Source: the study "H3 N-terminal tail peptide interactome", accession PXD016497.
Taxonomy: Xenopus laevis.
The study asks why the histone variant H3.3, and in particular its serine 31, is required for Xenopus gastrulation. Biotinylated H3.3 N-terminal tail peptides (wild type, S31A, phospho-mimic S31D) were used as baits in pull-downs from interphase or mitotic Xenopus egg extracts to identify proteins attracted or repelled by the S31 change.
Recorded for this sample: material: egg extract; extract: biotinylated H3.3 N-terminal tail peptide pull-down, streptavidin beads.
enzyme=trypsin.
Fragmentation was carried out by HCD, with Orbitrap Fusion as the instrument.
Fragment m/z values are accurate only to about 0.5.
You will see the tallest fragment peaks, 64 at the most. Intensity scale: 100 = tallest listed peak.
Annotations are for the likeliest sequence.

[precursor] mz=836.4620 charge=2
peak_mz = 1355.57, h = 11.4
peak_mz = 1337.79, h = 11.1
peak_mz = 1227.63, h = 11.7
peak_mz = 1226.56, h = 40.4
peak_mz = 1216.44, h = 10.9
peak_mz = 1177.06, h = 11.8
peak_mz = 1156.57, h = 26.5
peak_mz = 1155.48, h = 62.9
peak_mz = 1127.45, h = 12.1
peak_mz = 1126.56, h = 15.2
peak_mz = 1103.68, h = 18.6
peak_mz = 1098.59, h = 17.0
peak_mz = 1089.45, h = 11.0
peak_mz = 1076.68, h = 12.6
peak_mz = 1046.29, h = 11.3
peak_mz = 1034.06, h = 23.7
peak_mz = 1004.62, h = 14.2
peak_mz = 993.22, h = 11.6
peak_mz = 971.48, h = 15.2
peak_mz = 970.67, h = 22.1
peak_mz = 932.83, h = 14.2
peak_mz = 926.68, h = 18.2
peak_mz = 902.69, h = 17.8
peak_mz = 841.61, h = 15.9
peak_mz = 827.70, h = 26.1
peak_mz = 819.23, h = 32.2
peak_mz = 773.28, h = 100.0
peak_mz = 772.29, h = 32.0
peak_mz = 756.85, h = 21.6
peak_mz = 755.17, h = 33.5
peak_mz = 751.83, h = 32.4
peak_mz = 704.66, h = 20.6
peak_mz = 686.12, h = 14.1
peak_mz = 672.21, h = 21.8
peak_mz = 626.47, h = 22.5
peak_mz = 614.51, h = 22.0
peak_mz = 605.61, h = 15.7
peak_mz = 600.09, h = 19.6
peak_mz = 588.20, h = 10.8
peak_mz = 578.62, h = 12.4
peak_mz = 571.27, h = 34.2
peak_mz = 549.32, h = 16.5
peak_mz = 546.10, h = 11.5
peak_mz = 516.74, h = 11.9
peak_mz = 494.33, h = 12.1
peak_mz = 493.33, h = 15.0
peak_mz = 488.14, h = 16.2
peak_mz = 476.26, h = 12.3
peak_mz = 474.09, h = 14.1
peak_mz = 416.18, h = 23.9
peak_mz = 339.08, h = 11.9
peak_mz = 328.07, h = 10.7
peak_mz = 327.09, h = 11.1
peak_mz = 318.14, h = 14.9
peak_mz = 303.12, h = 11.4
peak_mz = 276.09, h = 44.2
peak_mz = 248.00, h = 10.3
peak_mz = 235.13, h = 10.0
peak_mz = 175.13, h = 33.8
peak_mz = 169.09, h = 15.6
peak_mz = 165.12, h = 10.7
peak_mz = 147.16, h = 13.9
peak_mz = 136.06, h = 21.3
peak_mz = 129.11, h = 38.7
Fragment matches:
175.13: y(1)
303.12: y(2)
318.14: b(3)
416.18: y(3)
578.62: y(10)²⁺
626.47: y(5)
751.83: y(13)²⁺
827.70: p-H2O²⁺
841.61: y(7)
970.67: y(8)
971.48: y(8) M+1
1046.29: b(10)
1098.59: y(9)
1126.56: b(11)-NH3
1127.45: b(11)-NH3 M+1
1155.48: y(10)
1156.57: y(10) M+1
1226.56: y(11)
1227.63: y(11) M+1
Interpretation: AVFQAGQENTPILKR (prob. 99%)
PTMs: none
Mass error: -0.6 ppm
Share of listed intensity explained: 33%
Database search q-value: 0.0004
Measured neutral mass: 1670.909 Da